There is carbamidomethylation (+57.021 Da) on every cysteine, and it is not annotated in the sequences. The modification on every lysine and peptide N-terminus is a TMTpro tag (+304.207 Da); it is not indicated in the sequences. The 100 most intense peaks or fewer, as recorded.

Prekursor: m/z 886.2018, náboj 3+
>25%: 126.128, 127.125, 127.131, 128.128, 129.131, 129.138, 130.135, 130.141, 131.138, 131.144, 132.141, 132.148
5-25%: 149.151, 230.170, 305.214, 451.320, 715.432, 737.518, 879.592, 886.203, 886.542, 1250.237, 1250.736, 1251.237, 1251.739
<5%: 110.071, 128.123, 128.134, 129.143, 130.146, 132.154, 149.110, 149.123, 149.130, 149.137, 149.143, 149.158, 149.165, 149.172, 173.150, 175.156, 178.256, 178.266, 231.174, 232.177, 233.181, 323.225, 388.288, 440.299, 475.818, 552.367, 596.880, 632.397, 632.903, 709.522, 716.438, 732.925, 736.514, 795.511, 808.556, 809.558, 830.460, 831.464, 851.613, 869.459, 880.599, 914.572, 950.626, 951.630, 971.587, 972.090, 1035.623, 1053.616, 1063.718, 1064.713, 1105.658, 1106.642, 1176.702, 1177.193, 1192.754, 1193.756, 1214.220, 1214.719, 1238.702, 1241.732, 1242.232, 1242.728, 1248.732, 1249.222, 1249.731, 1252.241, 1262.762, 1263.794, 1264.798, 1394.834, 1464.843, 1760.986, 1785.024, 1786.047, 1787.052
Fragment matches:
- 451.320: y1
- 552.367: y2
- 715.432: y3
- 830.460: y4
- 1262.762: y5
- 1464.843: y7
- 732.925: y7^2
- 737.518: b1
- 808.556: b2
- 879.592: b3
- 440.299: b3^2
- 950.626: b4
- 475.818: b4^2
- 1063.718: b5
- 1192.754: b6
- 596.880: b6^2
- 1263.794: b7
- 632.397: b7^2
- 1394.834: b8
- 971.587: b10^2
- 1760.986: y10-NH3
- 709.522: a1
- 886.203: p^3
- 305.214: intact tag
- 126.128: reporter ion
- 127.125: reporter ion
- 127.131: reporter ion
- 128.123: reporter ion
- 128.128: reporter ion
- 128.134: reporter ion
- 129.131: reporter ion
- 129.138: reporter ion
- 129.143: reporter ion
- 130.135: reporter ion
- 130.141: reporter ion
- 130.146: reporter ion
- 131.138: reporter ion
- 131.144: reporter ion
- 132.141: reporter ion
- 132.148: reporter ion
- 132.154: reporter ion
- 632.903: b7^2 iso1
- 716.438: y3 iso1
- 809.558: b2 iso1
- 831.464: y4 iso1
- 880.599: b3 iso1
- 886.542: p^3 iso1
- 951.630: b4 iso1
- 972.090: b10^2 iso1
- 1064.713: b5 iso1
- 1193.756: b6 iso1
- 1264.798: b7 iso1
Proposed sequence: KAAALEAMKDYTK
Certainty: high, 99%
Molecular formula: C95[13C]28H206N20[15N]8O32S | Calculated mass: 2655.5776 Da | Intensity explained: 84% | Bonds covered: 12 of 12 | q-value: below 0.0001 | Organism: Mus musculus | Residues whose order the peaks leave open: none

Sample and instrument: The analysed material came from Mus musculus. Sample conditions: material: heart. The enzyme used for digestion was trypsin. The instrument was Orbitrap Fusion Lumos, and the fragmentation method was HCD.